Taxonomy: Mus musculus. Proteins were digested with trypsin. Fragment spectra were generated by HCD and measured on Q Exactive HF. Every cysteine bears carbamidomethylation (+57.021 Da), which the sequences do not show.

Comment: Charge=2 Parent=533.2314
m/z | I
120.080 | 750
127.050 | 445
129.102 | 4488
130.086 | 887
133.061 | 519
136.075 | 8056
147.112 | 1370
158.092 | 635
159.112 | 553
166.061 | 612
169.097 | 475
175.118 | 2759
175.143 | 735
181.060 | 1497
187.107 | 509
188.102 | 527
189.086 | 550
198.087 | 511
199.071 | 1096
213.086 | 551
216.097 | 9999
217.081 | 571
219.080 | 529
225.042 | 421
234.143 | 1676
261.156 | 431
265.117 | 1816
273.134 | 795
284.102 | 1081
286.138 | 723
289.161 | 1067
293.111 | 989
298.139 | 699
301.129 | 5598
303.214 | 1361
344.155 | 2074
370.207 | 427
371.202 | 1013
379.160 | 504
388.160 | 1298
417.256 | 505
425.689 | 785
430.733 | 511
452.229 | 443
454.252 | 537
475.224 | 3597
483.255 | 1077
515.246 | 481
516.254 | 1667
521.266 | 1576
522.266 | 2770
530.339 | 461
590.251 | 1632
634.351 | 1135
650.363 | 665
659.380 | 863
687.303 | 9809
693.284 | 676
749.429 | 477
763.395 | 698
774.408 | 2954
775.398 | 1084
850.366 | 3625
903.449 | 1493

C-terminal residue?
Arginine, written R.

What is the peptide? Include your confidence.
SQYPDGEGGR
Match probability: 0.99

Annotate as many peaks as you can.
175.118 y1, 289.161 y3, 475.224 y5, 590.251 y6, 687.303 y7, 344.155 y7(2+), 850.366 y8, 425.689 y8(2+), 216.097 b2, 379.160 b3, 158.092 y1-NH3, 198.087 b2-H2O, 199.071 b2-NH3, 188.102 a2, 213.086 int. PD, 136.075 Y immonium